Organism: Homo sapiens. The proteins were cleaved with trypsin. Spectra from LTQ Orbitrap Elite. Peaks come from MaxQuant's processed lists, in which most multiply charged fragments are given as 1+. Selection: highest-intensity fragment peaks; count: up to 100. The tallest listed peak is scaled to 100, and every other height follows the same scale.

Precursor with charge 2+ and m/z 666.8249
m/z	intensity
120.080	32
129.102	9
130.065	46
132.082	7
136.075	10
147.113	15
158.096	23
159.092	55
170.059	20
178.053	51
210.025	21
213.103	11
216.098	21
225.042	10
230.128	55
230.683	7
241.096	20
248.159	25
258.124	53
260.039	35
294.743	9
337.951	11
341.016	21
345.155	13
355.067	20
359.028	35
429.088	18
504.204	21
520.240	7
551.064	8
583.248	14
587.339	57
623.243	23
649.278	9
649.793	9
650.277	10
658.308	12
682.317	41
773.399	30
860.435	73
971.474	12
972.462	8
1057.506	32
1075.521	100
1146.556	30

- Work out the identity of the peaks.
  129.10 = y1-H2O, 147.11 = y1, 159.09 = imm(W), 216.10 = int(SQ), 230.13 = a2, 248.16 = y2, 258.12 = b2, 345.16 = b3, 587.34 = y5, 658.31 = prec-NH3++, 773.40 = y7, 860.44 = y8, 971.47 = y9-NH3, 1057.51 = y10-H2O, 1075.52 = y10, 1146.56 = y11

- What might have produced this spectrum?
  WASQSGEPLETK 99%

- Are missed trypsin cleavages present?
  There are none.

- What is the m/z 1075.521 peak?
  m/z 1075.521 is assigned as y10, that is, the last 10 residues (SQSGEPLETK), charge 1+.

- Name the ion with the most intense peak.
  Ion y10 is the peak at m/z 1075.521: the last 10 residues (SQSGEPLETK), charge 1+.

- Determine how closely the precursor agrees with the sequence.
  theoretical_mz=666.8251; error=-0.4 ppm.